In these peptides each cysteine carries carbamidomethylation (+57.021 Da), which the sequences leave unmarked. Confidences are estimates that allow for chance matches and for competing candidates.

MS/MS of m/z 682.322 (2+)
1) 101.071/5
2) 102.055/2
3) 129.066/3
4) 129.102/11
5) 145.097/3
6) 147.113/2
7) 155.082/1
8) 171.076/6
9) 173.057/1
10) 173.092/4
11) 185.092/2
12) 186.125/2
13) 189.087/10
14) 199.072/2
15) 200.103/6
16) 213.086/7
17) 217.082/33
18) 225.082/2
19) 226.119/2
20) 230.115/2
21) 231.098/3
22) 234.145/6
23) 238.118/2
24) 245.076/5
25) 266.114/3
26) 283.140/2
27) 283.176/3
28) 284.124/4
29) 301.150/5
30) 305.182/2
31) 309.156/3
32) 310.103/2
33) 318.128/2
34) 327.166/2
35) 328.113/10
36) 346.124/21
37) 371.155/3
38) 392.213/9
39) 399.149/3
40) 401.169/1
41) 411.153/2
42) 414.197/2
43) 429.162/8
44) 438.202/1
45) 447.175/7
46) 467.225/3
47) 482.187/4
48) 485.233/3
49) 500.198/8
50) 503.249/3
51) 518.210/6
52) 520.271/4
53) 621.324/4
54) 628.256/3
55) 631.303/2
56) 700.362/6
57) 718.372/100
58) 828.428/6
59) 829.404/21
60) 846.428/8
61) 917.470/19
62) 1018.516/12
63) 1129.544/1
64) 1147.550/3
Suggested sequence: TDETAQPTQSASK - very strong
Modifications: none
Elemental formula: C54H90N16O25
Backbone bonds with an ion: 11 of 12
From protein: mRNA cap binding protein eIF-4F (TIF4631, A6ZUH3)
Taxon: Saccharomyces cerevisiae
Measured neutral mass: 1362.629 Da
Residues whose order the peaks leave open: T1-D2
Marked peaks:
* 101.07 = Q immonium
* 102.06 = E immonium
* 129.10 = y1-H2O
* 145.10 = internal-TA-CO
* 147.11 = y1
* 155.08 = internal-TA-H2O
* 173.09 = internal-TA
* 189.09 = a2
* 199.07 = b2-H2O
* 200.10 = internal-AQ
* 213.09 = internal-ET-H2O
* 217.08 = b2
* 226.12 = internal-QP
* 230.12 = internal-TQ
* 231.10 = internal-ET
* 234.15 = y2
* 245.08 = internal-DE
* 283.14 = internal-TAQ-H2O
* 301.15 = internal-TAQ
* 305.18 = y3
* 309.16 = internal-QPT-H2O
* 318.13 = a3
* 327.17 = internal-QPT
* 328.11 = b3-H2O
* 346.12 = b3
* 392.21 = y4
* 414.20 = internal-PTQS
* 429.16 = b4-H2O
* 447.18 = b4
* 485.23 = internal-PTQSA
* 500.20 = b5-H2O
* 503.25 = y5-NH3
* 518.21 = b5
* 520.27 = y5
* 621.32 = y6
* 628.26 = b6-H2O
* 700.36 = y7-H2O
* 718.37 = y7
* 828.43 = y8-H2O
* 829.40 = y8-NH3
* 846.43 = y8
* 917.47 = y9
* 1018.52 = y10
* 1129.54 = y11-H2O
* 1147.55 = y11

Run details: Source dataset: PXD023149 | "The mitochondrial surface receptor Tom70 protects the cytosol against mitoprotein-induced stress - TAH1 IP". The origin of the sample is Saccharomyces cerevisiae. Sample conditions: material: cell lysate; extract: GFP-Trap immunoprecipitate. The proteins underwent trypsin digestion. Note that the instrument was Q Exactive HF. Multiply charged fragments may be listed at their singly charged m/z, since the data were charge-deconvoluted.